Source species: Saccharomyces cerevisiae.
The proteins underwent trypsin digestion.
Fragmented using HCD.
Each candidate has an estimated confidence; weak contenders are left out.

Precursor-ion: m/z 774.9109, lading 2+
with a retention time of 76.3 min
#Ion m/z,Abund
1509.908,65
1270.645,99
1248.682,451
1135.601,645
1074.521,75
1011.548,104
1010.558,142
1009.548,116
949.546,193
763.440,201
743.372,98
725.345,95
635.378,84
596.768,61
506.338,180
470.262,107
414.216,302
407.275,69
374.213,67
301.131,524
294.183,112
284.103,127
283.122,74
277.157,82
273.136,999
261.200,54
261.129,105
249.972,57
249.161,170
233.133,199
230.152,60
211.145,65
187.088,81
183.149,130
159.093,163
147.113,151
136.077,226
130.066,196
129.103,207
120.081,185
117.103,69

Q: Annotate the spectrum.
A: y1 (147.11), y2 (294.18), y4 (506.34), y5 (635.38), y7 (763.44), y9 (949.55), y11 (1135.60), y12 (1248.68), b2 (301.13), b3 (414.22), y1-18 (129.10), y2-17 (277.16), b2-18 (283.12), b2-17 (284.10), a2 (273.14), F immonium (120.08), W immonium (159.09)

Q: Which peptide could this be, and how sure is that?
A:
1. NWIGESVGAELVFK (99%)

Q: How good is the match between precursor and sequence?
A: Calculation gives m/z 774.9065, hence an error of +5.7 ppm.

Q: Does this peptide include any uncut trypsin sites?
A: No missed sites.

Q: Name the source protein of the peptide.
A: Leucine--tRNA ligase, mitochondrial (NAM2, P11325), residues 237 to 250.